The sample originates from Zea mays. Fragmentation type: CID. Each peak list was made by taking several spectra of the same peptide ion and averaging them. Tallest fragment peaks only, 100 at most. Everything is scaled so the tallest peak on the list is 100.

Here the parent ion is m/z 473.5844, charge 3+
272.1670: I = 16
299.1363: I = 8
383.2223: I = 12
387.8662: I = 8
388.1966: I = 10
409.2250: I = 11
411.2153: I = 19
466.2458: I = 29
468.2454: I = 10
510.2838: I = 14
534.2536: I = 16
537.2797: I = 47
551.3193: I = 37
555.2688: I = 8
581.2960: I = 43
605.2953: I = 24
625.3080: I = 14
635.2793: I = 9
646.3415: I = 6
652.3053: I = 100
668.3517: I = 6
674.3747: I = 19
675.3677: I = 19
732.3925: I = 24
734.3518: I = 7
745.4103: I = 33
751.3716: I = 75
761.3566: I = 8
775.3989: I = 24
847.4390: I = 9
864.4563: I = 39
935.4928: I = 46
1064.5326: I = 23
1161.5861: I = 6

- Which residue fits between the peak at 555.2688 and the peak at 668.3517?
  The gap comes to 113.0829. The residue that fits is leucine or isoleucine (L/I), residue mass 113.0841.

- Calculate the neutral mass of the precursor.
  (m/z − 1.00728) × 3 = 1417.731 Da.

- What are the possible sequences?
  1. VSAPEALVDAGHPR (confidence 0.99)

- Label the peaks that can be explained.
  272.1670 is y_2 | 387.8662 is y_11^3 | 388.1966 is y_11^3+i | 409.2250 is y_3 | 411.2153 is internal PEAL | 466.2458 is y_4 | 468.2454 is y_9^2 | 510.2838 is internal PEALV | 537.2797 is y_5 | 555.2688 is b_6 | 581.2960 is y_11^2 | 625.3080 is internal PEALVD | 635.2793 is y_6-17 | 652.3053 is y_6 | 668.3517 is b_7 | 734.3518 is y_7-17 | 751.3716 is y_7 | 864.4563 is y_8 | 935.4928 is y_9 | 1064.5326 is y_10 | 1161.5861 is y_11